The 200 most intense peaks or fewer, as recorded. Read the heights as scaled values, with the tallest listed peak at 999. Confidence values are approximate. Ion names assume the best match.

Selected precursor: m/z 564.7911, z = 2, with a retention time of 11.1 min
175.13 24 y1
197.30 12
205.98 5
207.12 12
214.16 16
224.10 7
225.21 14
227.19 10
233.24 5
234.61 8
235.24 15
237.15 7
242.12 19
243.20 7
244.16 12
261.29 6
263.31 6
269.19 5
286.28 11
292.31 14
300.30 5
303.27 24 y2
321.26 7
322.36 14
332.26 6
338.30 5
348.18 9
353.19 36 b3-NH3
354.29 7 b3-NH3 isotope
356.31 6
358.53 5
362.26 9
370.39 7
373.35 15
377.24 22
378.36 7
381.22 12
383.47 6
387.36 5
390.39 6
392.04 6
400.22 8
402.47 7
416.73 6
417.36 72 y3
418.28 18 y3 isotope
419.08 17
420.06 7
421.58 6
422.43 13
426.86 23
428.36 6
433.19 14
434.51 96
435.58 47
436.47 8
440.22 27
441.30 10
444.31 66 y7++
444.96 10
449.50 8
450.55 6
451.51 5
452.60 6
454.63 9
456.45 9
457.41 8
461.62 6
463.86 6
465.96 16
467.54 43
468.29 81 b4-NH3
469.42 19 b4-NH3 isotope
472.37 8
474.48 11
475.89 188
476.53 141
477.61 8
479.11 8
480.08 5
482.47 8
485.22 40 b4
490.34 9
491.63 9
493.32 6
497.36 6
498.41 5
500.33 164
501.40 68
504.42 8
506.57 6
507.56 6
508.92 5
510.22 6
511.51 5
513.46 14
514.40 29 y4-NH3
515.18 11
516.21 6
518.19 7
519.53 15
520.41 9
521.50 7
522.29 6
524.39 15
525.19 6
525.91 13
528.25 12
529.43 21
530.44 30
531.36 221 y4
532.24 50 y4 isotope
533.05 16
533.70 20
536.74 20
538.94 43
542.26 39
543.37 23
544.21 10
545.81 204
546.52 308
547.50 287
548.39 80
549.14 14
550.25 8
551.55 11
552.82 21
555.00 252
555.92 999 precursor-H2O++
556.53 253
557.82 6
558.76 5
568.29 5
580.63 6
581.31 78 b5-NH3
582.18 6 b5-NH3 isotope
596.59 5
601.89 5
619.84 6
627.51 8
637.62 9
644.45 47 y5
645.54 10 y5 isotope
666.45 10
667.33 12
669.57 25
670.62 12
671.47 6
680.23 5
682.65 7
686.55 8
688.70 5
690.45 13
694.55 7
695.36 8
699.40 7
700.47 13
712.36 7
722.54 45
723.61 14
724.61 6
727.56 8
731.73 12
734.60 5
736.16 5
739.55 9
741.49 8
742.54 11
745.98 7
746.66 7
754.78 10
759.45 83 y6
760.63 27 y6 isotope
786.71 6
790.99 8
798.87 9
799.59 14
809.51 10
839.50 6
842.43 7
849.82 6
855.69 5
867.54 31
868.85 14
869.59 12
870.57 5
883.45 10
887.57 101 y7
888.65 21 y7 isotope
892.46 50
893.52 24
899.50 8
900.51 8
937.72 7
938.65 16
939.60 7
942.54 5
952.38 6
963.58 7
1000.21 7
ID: QIQDLNNQR, probability 0.99
Elemental formula: C45H77N17O17; Precursor mass error: -0.6 ppm; Explained intensity: 35%; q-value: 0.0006; From protein: Paramyosin (CGI_10025110, K1R1B3); Organism: Magallana gigas

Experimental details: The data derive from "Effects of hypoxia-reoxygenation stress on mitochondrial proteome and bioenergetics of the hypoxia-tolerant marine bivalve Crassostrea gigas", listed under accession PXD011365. Organism of origin: Magallana gigas. The sample: material: gill mitochondria. The proteins had been digested by trypsin. Which fragmentation method? CID. Fragment tolerance: 0.5 m/z.